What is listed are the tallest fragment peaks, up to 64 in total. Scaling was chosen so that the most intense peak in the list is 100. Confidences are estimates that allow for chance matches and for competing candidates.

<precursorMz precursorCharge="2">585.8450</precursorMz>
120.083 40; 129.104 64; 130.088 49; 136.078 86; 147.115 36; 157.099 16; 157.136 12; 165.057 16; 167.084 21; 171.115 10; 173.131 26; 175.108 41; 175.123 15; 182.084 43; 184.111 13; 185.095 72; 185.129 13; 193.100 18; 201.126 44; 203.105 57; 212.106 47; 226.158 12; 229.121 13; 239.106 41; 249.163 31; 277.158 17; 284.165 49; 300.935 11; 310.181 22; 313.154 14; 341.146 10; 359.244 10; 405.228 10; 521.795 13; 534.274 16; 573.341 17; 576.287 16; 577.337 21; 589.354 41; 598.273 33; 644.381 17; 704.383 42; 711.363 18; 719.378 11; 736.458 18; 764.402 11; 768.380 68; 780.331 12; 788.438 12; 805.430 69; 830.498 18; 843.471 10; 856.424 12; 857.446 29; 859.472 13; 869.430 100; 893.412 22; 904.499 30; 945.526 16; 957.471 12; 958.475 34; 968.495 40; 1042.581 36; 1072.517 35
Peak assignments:
  175.12 y1
  589.35 y5
  830.50 y7
  945.53 y8
  1042.58 y9
  521.80 y9^2
  226.16 b2
  719.38 b7-17
  120.08 imm F
Assignment: KPDQIPGIFR
Match probability: 90%
Modifications: none | Molecular formula: C54H87N15O14 | Theoretical neutral mass: 1169.6557 Da | Intensity explained: 11% | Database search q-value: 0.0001 | Order taken from the database: Q4-I5, P6-F9

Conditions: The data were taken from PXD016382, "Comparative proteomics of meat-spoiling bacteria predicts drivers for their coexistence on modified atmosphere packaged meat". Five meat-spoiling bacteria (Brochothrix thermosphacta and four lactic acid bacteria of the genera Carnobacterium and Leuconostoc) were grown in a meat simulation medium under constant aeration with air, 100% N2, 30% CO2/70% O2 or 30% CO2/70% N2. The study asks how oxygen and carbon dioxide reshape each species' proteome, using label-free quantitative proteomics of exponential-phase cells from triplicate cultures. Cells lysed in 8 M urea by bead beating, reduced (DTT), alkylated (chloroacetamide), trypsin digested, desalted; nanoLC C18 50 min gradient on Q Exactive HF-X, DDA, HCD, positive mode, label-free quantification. Sample details: material: bacterial cells; medium: meat simulation medium; time: exponential growth phase. Proteolysis: trypsin. Peptides were fragmented with HCD and the spectra were recorded on Q Exactive HF-X.